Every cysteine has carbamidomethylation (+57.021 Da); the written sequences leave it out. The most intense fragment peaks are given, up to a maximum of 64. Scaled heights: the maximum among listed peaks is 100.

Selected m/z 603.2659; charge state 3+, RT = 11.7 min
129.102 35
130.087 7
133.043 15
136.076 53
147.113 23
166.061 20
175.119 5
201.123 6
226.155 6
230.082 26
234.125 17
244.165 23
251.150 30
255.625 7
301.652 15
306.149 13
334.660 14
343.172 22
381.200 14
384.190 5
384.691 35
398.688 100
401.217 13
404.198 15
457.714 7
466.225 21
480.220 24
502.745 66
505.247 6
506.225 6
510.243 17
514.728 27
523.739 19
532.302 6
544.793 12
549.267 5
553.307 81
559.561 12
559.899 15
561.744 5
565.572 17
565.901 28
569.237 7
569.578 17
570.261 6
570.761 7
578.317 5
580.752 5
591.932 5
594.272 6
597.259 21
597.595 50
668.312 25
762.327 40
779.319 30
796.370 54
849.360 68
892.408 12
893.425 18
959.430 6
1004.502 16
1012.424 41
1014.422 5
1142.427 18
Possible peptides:
  RSHETGQYSCPTCPK (prob. 99%)
Mods: only the fixed ones
Formula: C73H114N24O26S2
Calculated monoisotopic mass: 1806.7778 Da
Bond coverage: 12 of 14
Order taken from the database: R1-H3
Matched peaks: y1-H2O 129.102; y1-NH3 130.087; Imm-C(cam) 133.043; Imm-Y 136.076; y1 147.113; y2-H2O 226.155; y2 244.165; b4(2+) 255.625; y5(2+) 301.652; b5(2+) 306.149; b6(2+) 334.660; b3 381.200; b7(2+) 398.688; y3 404.198; b8(2+) 480.220; y4 505.247; b4 510.243; b9-H2O(2+) 514.728; b9(2+) 523.739; y9-H2O(2+) 561.744; prec-H2O(3+) 597.259; prec-NH3(3+) 597.595; b6 668.312; y6 762.327; b7 796.370; y7 849.360; b8 959.430; y8 1012.424

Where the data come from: The sample was prepared from Homo sapiens. Recorded for this sample: strain: U2OS; treatment: hydroxyurea; time: 2 h; extract: His10-SUMO-2 conjugate purification (denaturing). Protein digestion was performed with trypsin. Which fragmentation method? HCD.